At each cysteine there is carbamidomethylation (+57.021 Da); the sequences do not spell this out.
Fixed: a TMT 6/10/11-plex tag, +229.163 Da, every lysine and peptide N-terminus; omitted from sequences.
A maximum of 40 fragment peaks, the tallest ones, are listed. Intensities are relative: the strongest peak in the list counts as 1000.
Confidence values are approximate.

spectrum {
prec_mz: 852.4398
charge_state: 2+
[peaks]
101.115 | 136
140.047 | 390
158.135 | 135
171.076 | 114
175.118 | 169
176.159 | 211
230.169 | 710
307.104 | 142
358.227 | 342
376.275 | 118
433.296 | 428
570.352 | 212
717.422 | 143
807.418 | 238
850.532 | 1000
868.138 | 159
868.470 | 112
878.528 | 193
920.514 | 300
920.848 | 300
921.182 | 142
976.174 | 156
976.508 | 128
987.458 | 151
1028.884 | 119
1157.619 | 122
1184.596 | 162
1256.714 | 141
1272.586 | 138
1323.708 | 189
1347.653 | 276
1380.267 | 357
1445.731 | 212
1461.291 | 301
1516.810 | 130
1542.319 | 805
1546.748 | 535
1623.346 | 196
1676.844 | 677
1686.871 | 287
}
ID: QYSSYEFHGK, very likely
Calculated mass: 1702.8721 Da; Precursor error: -4.1 ppm; Observed mass: 1702.865 Da; Stretches of unproven order: Y2-E6
Identified fragments:
230.17 → cleaved tag
358.23 → b1
376.28 → y1
433.30 → y2
570.35 → y3
717.42 → y4
987.46 → b6

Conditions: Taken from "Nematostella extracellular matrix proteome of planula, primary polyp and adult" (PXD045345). Sampled organism(s): Nematostella vectensis. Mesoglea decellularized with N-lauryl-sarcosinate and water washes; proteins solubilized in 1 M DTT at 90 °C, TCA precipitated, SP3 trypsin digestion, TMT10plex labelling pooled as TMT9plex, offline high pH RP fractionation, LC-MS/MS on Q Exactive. Recorded for this sample: material: decellularized mesoglea (extracellular matrix). Protease: trypsin. Data acquired on Q Exactive.